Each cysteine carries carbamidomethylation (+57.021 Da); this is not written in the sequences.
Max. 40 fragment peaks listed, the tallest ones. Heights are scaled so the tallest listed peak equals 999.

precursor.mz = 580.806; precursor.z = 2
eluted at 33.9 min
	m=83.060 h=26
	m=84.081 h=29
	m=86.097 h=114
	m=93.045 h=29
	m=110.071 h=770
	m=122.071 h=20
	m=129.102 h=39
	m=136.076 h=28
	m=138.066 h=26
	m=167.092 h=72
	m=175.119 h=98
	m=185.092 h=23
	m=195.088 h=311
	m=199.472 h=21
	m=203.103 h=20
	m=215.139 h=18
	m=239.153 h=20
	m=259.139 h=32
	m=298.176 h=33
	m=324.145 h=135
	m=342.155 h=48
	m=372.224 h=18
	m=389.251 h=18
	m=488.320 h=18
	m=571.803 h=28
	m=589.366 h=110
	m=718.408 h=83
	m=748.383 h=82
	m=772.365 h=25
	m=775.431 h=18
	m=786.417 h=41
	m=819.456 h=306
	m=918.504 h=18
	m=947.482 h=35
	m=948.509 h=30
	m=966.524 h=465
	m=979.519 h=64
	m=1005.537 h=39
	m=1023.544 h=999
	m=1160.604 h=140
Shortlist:
1) HGFTETVITR (0.99)
Elemental formula: C51H81N15O16
Monoisotopic mass: 1159.5986 Da
Bond coverage: 8 of 9
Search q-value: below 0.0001
Measured neutral mass: 1159.597 Da
Annotated peaks:
	m=83.060 h=26 unassigned
	m=84.081 h=29 unassigned
	m=86.097 h=114 imm L/I
	m=93.045 h=29 unassigned
	m=110.071 h=770 imm H
	m=122.071 h=20 unassigned
	m=129.102 h=39 unassigned
	m=136.076 h=28 unassigned
	m=138.066 h=26 unassigned
	m=167.092 h=72 a2+
	m=175.119 h=98 y1+
	m=185.092 h=23 unassigned
	m=195.088 h=311 b2+
	m=199.472 h=21 unassigned
	m=203.103 h=20 unassigned
	m=215.139 h=18 internal IT
	m=239.153 h=20 unassigned
	m=259.139 h=32 y2-NH3+
	m=298.176 h=33 unassigned
	m=324.145 h=135 b3-H2O+
	m=342.155 h=48 b3+
	m=372.224 h=18 y3-NH3+
	m=389.251 h=18 y3+
	m=488.320 h=18 y4+
	m=571.803 h=28 p-H2O++
	m=589.366 h=110 y5+
	m=718.408 h=83 y6+
	m=748.383 h=82 unassigned
	m=772.365 h=25 b7+
	m=775.431 h=18 unassigned
	m=786.417 h=41 unassigned
	m=819.456 h=306 y7+
	m=918.504 h=18 unassigned
	m=947.482 h=35 unassigned
	m=948.509 h=30 y8-H2O+
	m=966.524 h=465 y8+
	m=979.519 h=64 unassigned
	m=1005.537 h=39 y9-H2O+
	m=1023.544 h=999 y9+
	m=1160.604 h=140 p+

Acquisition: The origin of the sample is Schistosoma mansoni. Sample conditions: material: esophageal fragment of adult worm; time: adult, 45 days after mouse infection. Proteolysis: trypsin. Which instrument? Q Exactive HF.